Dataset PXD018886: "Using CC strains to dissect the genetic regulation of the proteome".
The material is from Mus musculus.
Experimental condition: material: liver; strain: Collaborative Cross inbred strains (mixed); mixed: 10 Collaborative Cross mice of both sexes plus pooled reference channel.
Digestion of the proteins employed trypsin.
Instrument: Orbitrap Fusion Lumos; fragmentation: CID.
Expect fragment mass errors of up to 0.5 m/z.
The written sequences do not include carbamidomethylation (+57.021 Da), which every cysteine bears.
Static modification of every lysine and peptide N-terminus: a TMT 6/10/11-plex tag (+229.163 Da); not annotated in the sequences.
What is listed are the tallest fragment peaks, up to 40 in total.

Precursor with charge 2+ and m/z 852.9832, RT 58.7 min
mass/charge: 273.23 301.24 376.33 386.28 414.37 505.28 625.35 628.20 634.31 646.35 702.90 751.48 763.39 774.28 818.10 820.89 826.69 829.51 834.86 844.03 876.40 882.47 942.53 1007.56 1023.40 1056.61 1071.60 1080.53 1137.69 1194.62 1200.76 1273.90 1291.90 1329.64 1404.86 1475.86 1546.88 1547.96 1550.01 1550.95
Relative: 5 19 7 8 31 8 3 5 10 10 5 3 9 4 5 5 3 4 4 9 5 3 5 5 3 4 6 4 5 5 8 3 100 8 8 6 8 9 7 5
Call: ALPGGGFIEEEK (0.99)
PTMs: only the fixed ones
Molecular formula: C72[13C]8H127N15[15N]2O23
Intensity explained: 79%
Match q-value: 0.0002
From protein: RNA-binding protein 27 (Rbm27, Q5SFM8)
Residues: 977-988
Precursor neutral mass: 1703.952 Da
Order not fixed by the main ion series: none
Assignments: [(273.23, "a1"), (301.24, "b1"), (376.33, "y1"), (386.28, "a2"), (414.37, "b2"), (505.28, "y2"), (625.35, "b5"), (634.31, "y3"), (646.35, "y10²⁺"), (702.90, "y11²⁺"), (763.39, "y4"), (829.51, "b7"), (844.03, "p-H2O²⁺"), (876.40, "y5"), (942.53, "b8"), (1023.40, "y6"), (1071.60, "b9"), (1080.53, "y7"), (1137.69, "y8"), (1194.62, "y9"), (1200.76, "b10"), (1291.90, "y10"), (1329.64, "b11"), (1404.86, "y11")]